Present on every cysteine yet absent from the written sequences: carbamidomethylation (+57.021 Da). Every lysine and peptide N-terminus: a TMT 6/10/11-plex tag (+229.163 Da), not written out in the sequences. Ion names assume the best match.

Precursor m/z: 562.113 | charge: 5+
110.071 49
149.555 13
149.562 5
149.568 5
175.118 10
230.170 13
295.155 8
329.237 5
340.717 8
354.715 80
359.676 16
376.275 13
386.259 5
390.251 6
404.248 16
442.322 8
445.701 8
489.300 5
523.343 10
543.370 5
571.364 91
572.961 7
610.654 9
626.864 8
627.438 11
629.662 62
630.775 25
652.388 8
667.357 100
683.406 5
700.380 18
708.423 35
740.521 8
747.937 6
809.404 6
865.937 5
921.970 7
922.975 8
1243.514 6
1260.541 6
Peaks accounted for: y1 +R at 175.118; y4++ +ERE at 295.155; y5++ +E at 359.676; y7++ +GD at 445.701; y11 at 1260.541; y11++ at 630.775; y12++ +K at 809.404; y13+++ +V at 572.961; y14+++ +L at 610.654; y15+++ +G at 629.662; y16+++ +L at 667.357; y17+++ +V at 700.380; b1 +V at 329.237; b2 +L at 442.322; b3 +E at 571.364; b4 +H at 708.423; b4++ at 354.715; b5++ +V at 404.248; b7++ +LG at 489.300; y11-NH3 at 1243.514; a3 at 543.370; GLVK internal at 627.438; H immonium at 110.071; cleaved tag at 230.170
Proposed sequence: VLEHVLGLVKPGSEGDEERER
Confidence in the match: 99%
Chemical formula: C116[13C]8H206N32[15N]2O39
Calculated monoisotopic mass: 2805.5391 Da
Matched intensity: 83%
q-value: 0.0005
Protein match: Protein kinase domain-containing protein (CTHT_0047180, G0S9U2)
Residues whose order the peaks leave open: P11-E14, G15-D16, E18-E20

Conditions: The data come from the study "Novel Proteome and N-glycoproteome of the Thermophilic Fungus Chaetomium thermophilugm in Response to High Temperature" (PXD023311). The analysed material came from Thermochaetoides thermophila. Sample conditions: strain: CGMCC 3.17990; material: mycelium; medium: CCM medium; time: 3 days growth; temperature: 30, 50 and 55 °C mixed in one TMT set; fraction: 5. Proteins were proteolysed with trypsin. Spectra were acquired by HCD fragmentation; the instrument was Q Exactive Plus.